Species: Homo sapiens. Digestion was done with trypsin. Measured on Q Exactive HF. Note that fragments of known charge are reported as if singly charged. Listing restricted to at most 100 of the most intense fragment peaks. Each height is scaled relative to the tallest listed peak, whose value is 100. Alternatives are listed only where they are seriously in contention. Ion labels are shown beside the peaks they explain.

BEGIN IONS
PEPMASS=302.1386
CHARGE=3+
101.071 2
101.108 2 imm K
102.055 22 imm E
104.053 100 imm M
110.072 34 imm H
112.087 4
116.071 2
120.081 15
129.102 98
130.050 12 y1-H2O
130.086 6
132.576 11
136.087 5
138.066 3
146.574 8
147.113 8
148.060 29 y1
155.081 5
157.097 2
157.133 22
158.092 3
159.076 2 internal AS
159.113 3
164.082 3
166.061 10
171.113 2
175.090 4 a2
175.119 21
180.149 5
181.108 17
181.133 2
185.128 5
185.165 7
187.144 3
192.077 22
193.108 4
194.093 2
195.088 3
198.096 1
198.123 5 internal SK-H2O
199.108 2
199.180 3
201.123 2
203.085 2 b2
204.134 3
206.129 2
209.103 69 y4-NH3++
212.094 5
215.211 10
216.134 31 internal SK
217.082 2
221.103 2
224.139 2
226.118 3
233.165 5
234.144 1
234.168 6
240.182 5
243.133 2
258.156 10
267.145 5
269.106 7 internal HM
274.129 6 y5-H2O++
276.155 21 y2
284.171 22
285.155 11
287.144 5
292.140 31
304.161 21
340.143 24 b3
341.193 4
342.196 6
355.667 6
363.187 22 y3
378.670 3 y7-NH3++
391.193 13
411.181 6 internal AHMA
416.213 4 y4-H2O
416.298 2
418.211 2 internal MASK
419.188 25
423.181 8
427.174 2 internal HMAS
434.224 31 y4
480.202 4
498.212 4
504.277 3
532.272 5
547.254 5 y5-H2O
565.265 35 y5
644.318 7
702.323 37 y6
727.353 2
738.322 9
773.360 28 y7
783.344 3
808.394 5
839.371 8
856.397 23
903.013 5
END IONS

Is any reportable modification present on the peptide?
No modification to report.

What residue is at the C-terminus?
Glutamate (E)

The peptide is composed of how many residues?
The peptide has 8 residues.

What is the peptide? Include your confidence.
MAHMASKE
Posterior probability: 99%

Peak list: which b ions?
b2 and b3.

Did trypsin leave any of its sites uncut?
1 missed: after K7.

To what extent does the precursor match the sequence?
The calculated m/z comes out at 302.1387, for an error of -0.3 ppm.